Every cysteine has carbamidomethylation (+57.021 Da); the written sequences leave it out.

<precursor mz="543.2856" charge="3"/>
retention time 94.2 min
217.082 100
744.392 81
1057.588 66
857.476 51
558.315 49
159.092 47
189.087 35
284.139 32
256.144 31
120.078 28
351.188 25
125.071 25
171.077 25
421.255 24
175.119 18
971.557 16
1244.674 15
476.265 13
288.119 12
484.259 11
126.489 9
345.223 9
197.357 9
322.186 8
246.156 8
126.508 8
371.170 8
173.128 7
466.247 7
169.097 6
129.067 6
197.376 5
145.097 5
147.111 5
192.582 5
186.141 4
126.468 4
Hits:
1. TDAPWSIIWHVFR (prob. 99%)
Mass error: +2.6 ppm
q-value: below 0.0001
Protein's organism: Sordaria macrospora
Residues whose order the peaks leave open: T1-D2, P4-W5, S6-I7
Identified fragments: {"y1 +R": 175.119, "y2 +F": 322.186, "y3 +V": 421.255, "y4 +H": 558.315, "y5 +W": 744.392, "y6 +I": 857.476, "y8 +SI": 1057.588, "b2 +TD": 217.082, "b3 +A": 288.119, "a2": 189.087, "int(AP)": 169.097, "int(PW-CO)": 256.144, "int(PW)": 284.139, "int(PWS)": 371.170, "immonium F": 120.078, "immonium W": 159.092}

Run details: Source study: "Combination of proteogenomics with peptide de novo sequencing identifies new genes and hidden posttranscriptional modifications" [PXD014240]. The sample analysed here came from Sordaria macrospora. Recorded for this sample: strain: R19027 (wild type); genotype: wild type; genome: PRJNA391581; material: mycelium; time: 7 days; medium: BMM liquid medium; method: trypsin digestion, pH 8. Proteins were digested with trypsin.